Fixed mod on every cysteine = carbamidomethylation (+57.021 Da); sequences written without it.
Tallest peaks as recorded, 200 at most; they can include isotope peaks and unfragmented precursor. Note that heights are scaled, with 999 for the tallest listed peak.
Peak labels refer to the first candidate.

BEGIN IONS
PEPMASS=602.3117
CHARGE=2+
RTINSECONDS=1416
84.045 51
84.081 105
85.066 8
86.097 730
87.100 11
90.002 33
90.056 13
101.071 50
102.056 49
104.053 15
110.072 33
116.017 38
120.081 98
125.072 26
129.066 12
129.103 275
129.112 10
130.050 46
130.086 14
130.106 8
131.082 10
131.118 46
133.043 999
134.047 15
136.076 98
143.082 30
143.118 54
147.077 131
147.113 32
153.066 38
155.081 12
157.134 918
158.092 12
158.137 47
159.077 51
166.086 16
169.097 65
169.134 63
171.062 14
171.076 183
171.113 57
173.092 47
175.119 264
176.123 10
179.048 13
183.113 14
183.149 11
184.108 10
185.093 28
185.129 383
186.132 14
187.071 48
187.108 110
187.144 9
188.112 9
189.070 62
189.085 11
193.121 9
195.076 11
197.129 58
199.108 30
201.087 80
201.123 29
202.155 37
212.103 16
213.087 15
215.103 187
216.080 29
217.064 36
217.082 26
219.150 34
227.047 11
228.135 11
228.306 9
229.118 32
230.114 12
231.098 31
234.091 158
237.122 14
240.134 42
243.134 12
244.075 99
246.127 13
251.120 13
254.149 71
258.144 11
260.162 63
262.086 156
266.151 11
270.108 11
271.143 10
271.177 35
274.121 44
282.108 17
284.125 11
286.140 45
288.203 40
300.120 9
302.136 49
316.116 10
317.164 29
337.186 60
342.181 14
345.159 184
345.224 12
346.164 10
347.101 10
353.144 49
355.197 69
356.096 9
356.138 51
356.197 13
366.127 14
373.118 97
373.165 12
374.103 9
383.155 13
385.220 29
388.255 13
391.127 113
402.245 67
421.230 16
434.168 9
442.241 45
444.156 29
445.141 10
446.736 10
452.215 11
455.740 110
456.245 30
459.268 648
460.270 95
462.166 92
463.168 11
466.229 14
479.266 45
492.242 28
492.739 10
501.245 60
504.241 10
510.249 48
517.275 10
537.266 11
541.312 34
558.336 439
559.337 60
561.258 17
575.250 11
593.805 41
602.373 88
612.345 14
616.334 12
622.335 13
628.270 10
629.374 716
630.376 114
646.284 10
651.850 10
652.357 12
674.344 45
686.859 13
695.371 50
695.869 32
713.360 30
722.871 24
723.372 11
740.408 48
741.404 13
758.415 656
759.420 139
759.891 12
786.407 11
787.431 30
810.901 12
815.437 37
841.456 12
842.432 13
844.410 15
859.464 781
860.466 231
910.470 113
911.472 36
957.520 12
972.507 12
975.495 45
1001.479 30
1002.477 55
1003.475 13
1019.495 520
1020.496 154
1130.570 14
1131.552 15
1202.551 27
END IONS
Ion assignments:
* 84.045 = immonium E-H2O
* 86.097 = immonium L/I
* 87.100 = immonium L/I isotope
* 102.056 = immonium E
* 129.112 = immonium R
* 133.043 = immonium C(cam)
* 134.047 = immonium C(cam) isotope
* 143.118 = internal AV-CO
* 157.134 = a2
* 158.092 = y1-NH3
* 158.137 = a2 isotope
* 171.113 = internal AV
* 173.092 = internal EA-CO
* 175.119 = y1
* 176.123 = y1 isotope
* 185.129 = b2
* 186.132 = b2 isotope
* 201.087 = internal EA
* 213.087 = internal TE-H2O
* 228.135 = internal NI
* 231.098 = internal TE
* 234.091 = internal CT-CO
* 244.075 = internal CT-H2O
* 246.127 = internal LC-CO
* 262.086 = internal CT
* 271.143 = internal VGN
* 271.177 = y2-NH3
* 274.121 = internal LC
* 284.125 = internal TEA-H2O
* 288.203 = y2
* 302.136 = internal TEA
* 317.164 = a3
* 345.159 = b3
* 346.164 = b3 isotope
* 373.118 = internal CTE-H2O
* 385.220 = y3-NH3
* 391.127 = internal CTE
* 402.245 = y3
* 421.230 = y8-H2O(2+)
* 442.241 = y4-NH3
* 459.268 = y4
* 460.270 = y4 isotope
* 462.166 = internal CTEA
* 463.168 = internal CTEA isotope
* 501.245 = y9-H2O(2+)
* 510.249 = y9(2+)
* 541.312 = y5-NH3
* 558.336 = y5
* 559.337 = y5 isotope
* 575.250 = b5
* 612.345 = y6-NH3
* 628.270 = b6-H2O
* 629.374 = y6
* 630.376 = y6 isotope
* 646.284 = b6
* 740.408 = y7-H2O
* 758.415 = y7
* 759.420 = y7 isotope
* 841.456 = y8-H2O
* 842.432 = y8-NH3
* 859.464 = y8
* 860.466 = y8 isotope
* 1001.479 = y9-H2O
* 1002.477 = y9-NH3
* 1003.475 = y9-NH3 isotope
* 1019.495 = y9
* 1020.496 = y9 isotope
Match: ALCTEAVGNIR - 0.99
Mods: only the fixed ones; Molecular formula: C49H86N16O17S; Calculated mass: 1202.6078 Da; Mass error: +0.9 ppm; Intensity explained: 70%; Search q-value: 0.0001; From protein: Lipoprotein (MXAN_3689, Q1D647); Location: 84-94; Precursor neutral mass: 1202.609 Da

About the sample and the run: Derived from Myxococcus xanthus DK 1622. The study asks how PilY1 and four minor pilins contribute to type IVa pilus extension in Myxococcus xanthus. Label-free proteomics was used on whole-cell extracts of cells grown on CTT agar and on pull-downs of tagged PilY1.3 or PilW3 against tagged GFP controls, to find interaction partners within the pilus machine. Sample details: strain: DK1622 derivative. The proteins were cleaved with trypsin. These spectra were measured on Q Exactive.